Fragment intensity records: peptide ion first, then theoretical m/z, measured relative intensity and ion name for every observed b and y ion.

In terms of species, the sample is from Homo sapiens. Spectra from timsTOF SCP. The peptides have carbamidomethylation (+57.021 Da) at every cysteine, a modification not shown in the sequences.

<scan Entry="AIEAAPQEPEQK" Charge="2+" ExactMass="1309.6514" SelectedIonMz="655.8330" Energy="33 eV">
<data>
<Peak mz="314.17" intensity="55" label="b3"/>
<Peak mz="385.21" intensity="66" label="b4"/>
<Peak mz="456.25" intensity="41" label="b5"/>
<Peak mz="501.27" intensity="100" label="y4"/>
<Peak mz="630.31" intensity="36" label="y5"/>
<Peak mz="681.36" intensity="42" label="b7"/>
<Peak mz="758.37" intensity="18" label="y6"/>
<Peak mz="810.40" intensity="30" label="b8"/>
<Peak mz="855.42" intensity="40" label="y7"/>
<Peak mz="926.46" intensity="24" label="y8"/>
<Peak mz="997.49" intensity="28" label="y9"/>
<Peak mz="1126.54" intensity="22" label="y10"/>
</data>
</scan>

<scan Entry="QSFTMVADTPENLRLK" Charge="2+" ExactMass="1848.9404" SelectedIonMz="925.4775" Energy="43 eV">
<data>
<Peak mz="363.17" intensity="64" label="b3"/>
<Peak mz="643.42" intensity="68" label="y5"/>
<Peak mz="694.32" intensity="77" label="b6"/>
<Peak mz="869.52" intensity="52" label="y7"/>
<Peak mz="880.39" intensity="45" label="b8"/>
<Peak mz="970.57" intensity="66" label="y8"/>
<Peak mz="981.43" intensity="73" label="b9"/>
<Peak mz="1085.59" intensity="63" label="y9"/>
<Peak mz="1156.63" intensity="100" label="y10"/>
<Peak mz="1255.70" intensity="85" label="y11"/>
</data>
</scan>

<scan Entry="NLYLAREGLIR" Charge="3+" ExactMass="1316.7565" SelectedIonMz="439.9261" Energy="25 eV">
<data>
<Peak mz="372.23" intensity="69" label="y6^2+"/>
<Peak mz="401.29" intensity="52" label="y3"/>
<Peak mz="407.75" intensity="70" label="y7^2+"/>
<Peak mz="464.29" intensity="58" label="y8^2+"/>
<Peak mz="545.82" intensity="50" label="y9^2+"/>
<Peak mz="602.36" intensity="100" label="y10^2+"/>
</data>
</scan>

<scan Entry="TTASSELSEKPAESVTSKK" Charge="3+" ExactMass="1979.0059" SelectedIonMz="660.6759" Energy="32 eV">
<data>
<Peak mz="274.14" intensity="25" label="b3"/>
<Peak mz="275.21" intensity="33" label="y2"/>
<Peak mz="361.17" intensity="36" label="b4"/>
<Peak mz="362.24" intensity="32" label="y3"/>
<Peak mz="463.29" intensity="37" label="y4"/>
<Peak mz="473.76" intensity="42" label="y9^2+"/>
<Peak mz="517.75" intensity="57" label="b10^2+"/>
<Peak mz="577.25" intensity="22" label="b6"/>
<Peak mz="601.80" intensity="22" label="b12^2+"/>
<Peak mz="645.85" intensity="33" label="y12^2+"/>
<Peak mz="649.39" intensity="10" label="y6"/>
<Peak mz="666.32" intensity="28" label="b13^2+"/>
<Peak mz="702.39" intensity="31" label="y13^2+"/>
<Peak mz="810.43" intensity="57" label="y15^2+"/>
<Peak mz="849.47" intensity="16" label="y8"/>
<Peak mz="853.94" intensity="43" label="y16^2+"/>
<Peak mz="889.46" intensity="100" label="y17^2+"/>
<Peak mz="939.99" intensity="27" label="y18^2+"/>
<Peak mz="946.52" intensity="27" label="y9"/>
<Peak mz="1034.50" intensity="43" label="b10"/>
<Peak mz="1074.62" intensity="31" label="y10"/>
</data>
</scan>

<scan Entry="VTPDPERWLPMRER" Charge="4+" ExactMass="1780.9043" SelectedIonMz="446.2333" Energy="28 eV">
<data>
<Peak mz="344.68" intensity="100" label="y5^2+"/>
<Peak mz="460.26" intensity="42" label="y3"/>
<Peak mz="494.26" intensity="97" label="y7^2+"/>
<Peak mz="572.31" intensity="57" label="y8^2+"/>
<Peak mz="591.30" intensity="45" label="y4"/>
<Peak mz="685.36" intensity="85" label="y10^2+"/>
<Peak mz="688.36" intensity="60" label="y5"/>
</data>
</scan>

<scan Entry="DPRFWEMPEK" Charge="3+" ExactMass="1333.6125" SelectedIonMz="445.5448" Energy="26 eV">
<data>
<Peak mz="276.16" intensity="71" label="y2"/>
<Peak mz="351.67" intensity="82" label="b5^2+"/>
<Peak mz="369.19" intensity="25" label="b3"/>
<Peak mz="373.21" intensity="60" label="y3"/>
<Peak mz="504.25" intensity="62" label="y4"/>
<Peak mz="516.26" intensity="100" label="b4"/>
<Peak mz="610.30" intensity="53" label="y9^2+"/>
<Peak mz="633.29" intensity="50" label="y5"/>
<Peak mz="702.34" intensity="36" label="b5"/>
<Peak mz="831.38" intensity="55" label="b6"/>
</data>
</scan>

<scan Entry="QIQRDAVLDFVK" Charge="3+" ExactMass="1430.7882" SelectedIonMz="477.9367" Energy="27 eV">
<data>
<Peak mz="246.18" intensity="41" label="y2"/>
<Peak mz="393.25" intensity="16" label="y3"/>
<Peak mz="508.28" intensity="51" label="y4"/>
<Peak mz="531.80" intensity="72" label="y9^2+"/>
<Peak mz="595.83" intensity="100" label="y10^2+"/>
<Peak mz="621.36" intensity="83" label="y5"/>
<Peak mz="652.37" intensity="87" label="y11^2+"/>
<Peak mz="712.37" intensity="45" label="b6"/>
<Peak mz="720.43" intensity="61" label="y6"/>
<Peak mz="811.44" intensity="52" label="b7"/>
</data>
</scan>